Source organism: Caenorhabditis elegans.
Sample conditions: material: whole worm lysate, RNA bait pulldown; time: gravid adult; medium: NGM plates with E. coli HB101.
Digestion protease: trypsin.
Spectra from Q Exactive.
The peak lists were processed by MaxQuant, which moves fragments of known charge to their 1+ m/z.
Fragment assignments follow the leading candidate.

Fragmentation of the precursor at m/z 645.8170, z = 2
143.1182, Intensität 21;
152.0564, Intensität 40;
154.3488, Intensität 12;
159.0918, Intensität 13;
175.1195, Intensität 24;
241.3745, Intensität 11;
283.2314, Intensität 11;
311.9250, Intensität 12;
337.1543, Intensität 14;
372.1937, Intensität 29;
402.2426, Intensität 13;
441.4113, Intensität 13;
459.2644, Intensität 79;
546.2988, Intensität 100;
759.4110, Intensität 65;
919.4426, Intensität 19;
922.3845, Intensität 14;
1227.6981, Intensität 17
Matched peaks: 175.1195 = y1; 402.2426 = y3; 459.2644 = y4; 546.2988 = y5; 759.4110 = y7; 919.4426 = y8; 372.1937 = b3
What it could be:
* [-17.0265]-QFLC[+57.0215]NVSGLNR | secure
Precursor mass error: +0.6 ppm
Bond coverage: 6 of 10
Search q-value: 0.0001
Species: Caenorhabditis elegans
Order taken from the database: Q1-L3, N5-V6, L9-N10